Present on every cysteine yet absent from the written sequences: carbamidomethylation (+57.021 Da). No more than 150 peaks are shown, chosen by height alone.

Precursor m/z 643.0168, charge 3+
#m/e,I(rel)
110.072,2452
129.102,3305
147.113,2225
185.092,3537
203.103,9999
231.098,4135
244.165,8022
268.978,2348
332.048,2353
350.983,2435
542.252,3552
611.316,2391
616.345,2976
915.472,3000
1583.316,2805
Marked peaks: 203.103 (a2); 244.165 (y2); 231.098 (b2); 129.102 (y1-H2O); 915.472 (y8); 616.345 (y5); 147.113 (y1)
Best candidate: TEQGTVIGLLNANPM[+15.9949]KPK (90%)
PTMs: oxidation on M15
Calculated mass: 1926.0244 Da
Precursor mass error: +2.1 ppm
Cleavages seen: 5 of 17
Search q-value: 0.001
Taxon: Mus musculus

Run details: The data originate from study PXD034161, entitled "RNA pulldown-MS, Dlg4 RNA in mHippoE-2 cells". In terms of species, the sample is from Mus musculus. Recorded for this sample: strain: mHippoE-2; material: hippocampal cell line lysate; extract: RNA pulldown, streptavidin-agarose, biotin elution. Proteins were digested with trypsin. What were the spectra measured on? Q Exactive HF.